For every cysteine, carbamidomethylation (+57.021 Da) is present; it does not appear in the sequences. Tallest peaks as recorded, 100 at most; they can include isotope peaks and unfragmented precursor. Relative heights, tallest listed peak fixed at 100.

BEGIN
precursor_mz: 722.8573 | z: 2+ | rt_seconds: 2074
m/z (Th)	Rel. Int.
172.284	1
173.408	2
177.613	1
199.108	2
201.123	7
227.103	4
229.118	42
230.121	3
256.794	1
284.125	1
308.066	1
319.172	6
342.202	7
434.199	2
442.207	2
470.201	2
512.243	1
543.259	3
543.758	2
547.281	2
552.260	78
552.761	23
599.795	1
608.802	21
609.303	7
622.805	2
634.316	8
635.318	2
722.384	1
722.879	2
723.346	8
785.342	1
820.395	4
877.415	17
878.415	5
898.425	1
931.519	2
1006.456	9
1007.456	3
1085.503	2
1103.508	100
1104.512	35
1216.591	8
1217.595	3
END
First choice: VQ(deam)IPEGWSLDGSR
Est. probability: 98%
Not ruled out: none found
Mods: deamidation on Q2
Error: +0.4 ppm
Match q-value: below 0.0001
Precursor neutral mass: 1443.700 Da
Interpreted peaks: 199.108 (PE-CO internal); 201.123 (a2); 227.103 (PE internal); 229.118 (b2); 230.121 (b2+i); 284.125 (PEG internal); 319.172 (y3); 342.202 (b3); 434.199 (y4); 470.201 (PEGW internal); 543.259 (y10-H2O^2); 543.758 (y10-H2O^2+i); 547.281 (y5); 552.260 (y10^2); 552.761 (y10^2+i); 599.795 (y11-H2O^2); 608.802 (y11^2); 609.303 (y11^2+i); 634.316 (y6); 635.318 (y6+i); 820.395 (y7); 877.415 (y8); 878.415 (y8+i); 898.425 (b8); 1006.456 (y9); 1007.456 (y9+i); 1085.503 (y10-H2O); 1103.508 (y10); 1104.512 (y10+i); 1216.591 (y11); 1217.595 (y11+i)

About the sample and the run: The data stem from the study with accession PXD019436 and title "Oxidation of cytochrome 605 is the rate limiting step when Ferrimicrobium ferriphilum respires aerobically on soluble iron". Derived from Ferrimicrobium acidiphilum DSM 19497. Sample conditions: strain: DSM 19497; material: cells. The protein sample was treated with trypsin for digestion. Mass spectrometer Orbitrap Fusion, fragmentation HCD.